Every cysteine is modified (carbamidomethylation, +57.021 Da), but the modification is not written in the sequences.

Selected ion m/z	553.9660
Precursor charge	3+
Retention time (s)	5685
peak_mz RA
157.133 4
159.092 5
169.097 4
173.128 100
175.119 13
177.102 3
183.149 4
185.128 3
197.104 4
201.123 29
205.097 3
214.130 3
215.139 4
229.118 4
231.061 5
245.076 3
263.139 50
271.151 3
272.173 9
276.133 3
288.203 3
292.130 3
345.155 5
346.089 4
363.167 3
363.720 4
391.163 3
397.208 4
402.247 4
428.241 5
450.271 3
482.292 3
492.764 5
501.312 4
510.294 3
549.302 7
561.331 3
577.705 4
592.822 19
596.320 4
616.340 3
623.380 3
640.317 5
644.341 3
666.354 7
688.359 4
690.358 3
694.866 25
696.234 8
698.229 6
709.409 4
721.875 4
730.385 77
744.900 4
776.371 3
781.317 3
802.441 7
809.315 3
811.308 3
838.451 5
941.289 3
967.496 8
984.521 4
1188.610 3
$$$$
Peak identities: 175.119 y1 | 272.173 y2 | 363.720 y6^2 | 428.241 y7^2 | 984.521 y8 | 492.764 y8^2 | 549.302 y9^2 | 592.822 y10^2 | 666.354 y11^2 | 730.385 y13^2 | 201.123 b2 | 694.866 b13^2 | 596.320 y5-NH3 | 709.409 y6-NH3 | 838.451 y7-NH3 | 967.496 y8-NH3 | 721.875 y13-NH3^2 | 173.128 a2 | 157.133 int(IA-CO) | 177.102 int(GF-CO) | 185.128 int(IA) | 205.097 int(GF) | 276.133 int(AGF) | 292.130 int(GFS) | 363.167 int(AGFS)
Sequence: SIAGFSIEELNARPR (99%)
Modified residues: none; Formula: C72H118N22O23; Precursor mass error: +1.3 ppm; Backbone bonds with an ion: 9 of 14; From protein: Monooxygenase family protein (SPO0105, Q5LWR0); Taxon: Ruegeria pomeroyi; Precursor neutral mass: 1658.876 Da

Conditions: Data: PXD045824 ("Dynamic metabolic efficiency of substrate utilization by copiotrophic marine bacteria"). The study's record names Alteromonas macleodii and Ruegeria pomeroyi DSS-3. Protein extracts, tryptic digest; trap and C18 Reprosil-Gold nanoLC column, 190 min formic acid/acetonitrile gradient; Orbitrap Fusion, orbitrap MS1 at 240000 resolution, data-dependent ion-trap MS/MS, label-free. The sample: strain: DSS-3; material: cells; medium: acetate. Protease for the digest: trypsin. Spectra were acquired on Orbitrap Fusion.